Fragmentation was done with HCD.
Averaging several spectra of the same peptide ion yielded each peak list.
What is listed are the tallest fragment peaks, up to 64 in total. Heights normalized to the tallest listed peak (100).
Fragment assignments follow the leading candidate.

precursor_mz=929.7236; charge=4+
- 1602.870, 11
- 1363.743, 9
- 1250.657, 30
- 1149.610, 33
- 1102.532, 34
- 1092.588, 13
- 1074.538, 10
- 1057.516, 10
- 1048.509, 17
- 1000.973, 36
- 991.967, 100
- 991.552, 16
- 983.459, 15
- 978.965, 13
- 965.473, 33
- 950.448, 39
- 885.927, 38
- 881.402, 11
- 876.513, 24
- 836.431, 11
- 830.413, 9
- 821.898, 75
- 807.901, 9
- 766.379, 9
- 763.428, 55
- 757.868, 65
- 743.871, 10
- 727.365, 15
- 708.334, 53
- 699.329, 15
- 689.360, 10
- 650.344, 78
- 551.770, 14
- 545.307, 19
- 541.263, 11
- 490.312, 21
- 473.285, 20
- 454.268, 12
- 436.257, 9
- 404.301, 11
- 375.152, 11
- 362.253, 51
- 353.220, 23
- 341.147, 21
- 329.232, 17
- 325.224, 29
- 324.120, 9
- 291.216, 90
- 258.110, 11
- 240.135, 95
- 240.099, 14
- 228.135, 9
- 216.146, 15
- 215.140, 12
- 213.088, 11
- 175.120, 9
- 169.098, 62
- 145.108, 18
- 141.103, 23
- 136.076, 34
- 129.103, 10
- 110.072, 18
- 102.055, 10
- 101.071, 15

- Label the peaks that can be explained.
  991.967 -> b17-H2O^2+ | 240.135 -> int PAA | 291.216 -> y1 | 650.344 -> y4 | 821.898 -> b14^2+ | 757.868 -> b13^2+ | 169.098 -> int PA | 763.428 -> y5 | 708.334 -> b12^2+ | 362.253 -> y2 | 950.448 -> b16^2+ | 885.927 -> b15^2+ | 1000.973 -> b17^2+ | 1102.532 -> b9 | 1149.610 -> y9 | 965.473 -> b8 | 1250.657 -> y10 | 876.513 -> y6 | 353.220 -> int IPAA | 141.103 -> int PA-CO | 490.312 -> y3 | 473.285 -> y3-NH3 | 545.307 -> b4 | 145.108 -> whole tag | 110.072 -> immonium H | 329.232 -> b2 | 1048.509 -> b18-H2O^2+ | 101.071 -> immonium Q | 216.146 -> b1 | 699.329 -> b12-H2O^2+ | 240.099 -> int QE-H2O | 551.770 -> b9^2+ | 1092.588 -> y8 | 454.268 -> int PAAIT | 215.140 -> int TI | 541.263 -> int PSEVQ | 375.152 -> int TGTD | 836.431 -> b7 | 1602.870 -> y14 | 258.110 -> int QE | 1057.516 -> b18^2+ | 1074.538 -> a9 | 689.360 -> b6 | 102.055 -> immonium E | 228.135 -> int VQ | 1363.743 -> y11

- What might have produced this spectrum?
  (+144.10)-AISESGFEHPSEVQQETIPAAITGTDILC(+57.02)QAK(+144.10)
ID confidence: confident, 99%

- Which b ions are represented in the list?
  b1, b2, b4, b6, b7, b8, b9, b12, b13, b14, b15, b16, b17 and b18.